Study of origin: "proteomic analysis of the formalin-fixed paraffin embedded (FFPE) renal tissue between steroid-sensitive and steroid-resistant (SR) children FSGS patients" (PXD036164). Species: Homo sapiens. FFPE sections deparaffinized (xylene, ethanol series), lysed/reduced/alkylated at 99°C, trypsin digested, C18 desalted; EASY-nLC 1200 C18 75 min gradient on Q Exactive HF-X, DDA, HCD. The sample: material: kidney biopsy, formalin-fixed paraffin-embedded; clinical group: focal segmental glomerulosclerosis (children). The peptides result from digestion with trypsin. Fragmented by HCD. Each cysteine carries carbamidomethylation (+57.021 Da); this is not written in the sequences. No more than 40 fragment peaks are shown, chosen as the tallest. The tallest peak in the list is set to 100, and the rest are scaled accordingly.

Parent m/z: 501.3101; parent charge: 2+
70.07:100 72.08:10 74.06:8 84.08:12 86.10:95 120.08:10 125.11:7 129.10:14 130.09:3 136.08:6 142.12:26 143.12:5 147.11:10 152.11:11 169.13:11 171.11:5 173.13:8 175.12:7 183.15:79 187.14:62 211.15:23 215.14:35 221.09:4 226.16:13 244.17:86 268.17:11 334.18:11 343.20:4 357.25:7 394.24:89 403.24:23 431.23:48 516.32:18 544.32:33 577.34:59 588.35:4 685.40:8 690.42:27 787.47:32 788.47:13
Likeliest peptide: LTPIGYIPK
Assignment confidence: 0.99
Modified residues: none | Formula: C49H80N10O12 | Monoisotopic mass: 1000.5957 Da | Precursor error: +9.9 ppm | Backbone bonds with an ion: 6 of 8 | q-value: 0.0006 | Source protein: Phosphoenolpyruvate carboxykinase, cytosolic [GTP] (PCK1, P35558) | Species: Homo sapiens
Labelled peaks:
- P immonium, 70.07
- T immonium, 74.06
- K-NH3 immonium, 84.08
- L/I immonium, 86.10
- y1-H2O, 129.10
- y1-NH3, 130.09
- Y immonium, 136.08
- internal-IG-CO, 143.12
- y1, 147.11
- internal-IG, 171.11
- internal-PI-CO, 183.15
- a2, 187.14
- internal-PI, 211.15
- b2, 215.14
- internal-GY, 221.09
- y2-H2O, 226.16
- y2, 244.17
- internal-PIG, 268.17
- internal-IGY, 334.18
- y3, 357.25
- y7(2+), 394.24
- internal-PIGY, 431.23
- internal-PIGYI, 544.32
- y5, 577.34
- y6, 690.42
- y7, 787.47